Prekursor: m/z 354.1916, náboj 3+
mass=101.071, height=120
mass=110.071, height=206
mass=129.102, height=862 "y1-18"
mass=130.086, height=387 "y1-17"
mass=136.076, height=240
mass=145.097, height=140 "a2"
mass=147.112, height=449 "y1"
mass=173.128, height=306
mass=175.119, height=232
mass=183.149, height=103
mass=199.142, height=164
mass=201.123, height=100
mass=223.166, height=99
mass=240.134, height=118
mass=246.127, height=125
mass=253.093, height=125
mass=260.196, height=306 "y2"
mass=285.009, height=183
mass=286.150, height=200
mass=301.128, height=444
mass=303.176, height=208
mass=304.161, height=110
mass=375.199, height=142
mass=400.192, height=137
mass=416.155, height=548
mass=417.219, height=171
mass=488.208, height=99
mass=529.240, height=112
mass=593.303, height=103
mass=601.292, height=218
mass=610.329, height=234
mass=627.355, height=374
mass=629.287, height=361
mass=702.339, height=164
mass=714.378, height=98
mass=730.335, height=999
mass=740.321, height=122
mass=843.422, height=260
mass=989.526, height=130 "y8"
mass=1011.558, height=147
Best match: ATDRDLELK
Probability correct: 85%
Next best: none of these (confidence 15%)
Modifications: none
Molecular formula: C44H77N13O17
Calculated mass: 1059.5560 Da
Matched intensity: 24%
Source protein: TIP120 domain-containing protein (A0A5K4FDT4)
Protein positions: 672-680
Precursor neutral mass: 1059.553 Da
Residues the ladder does not order: T2-E7
Apparently also in the isolation window: YHDLQKPLNQR [z=4] - y1 175.119, b2 301.128, y2 303.176, b3 416.155, y3 417.219, b4 529.240, y5 627.355

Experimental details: The sample comes from Schistosoma mansoni. Proteins were subjected to digestion with trypsin. Acquisition instrument: Q Exactive HF.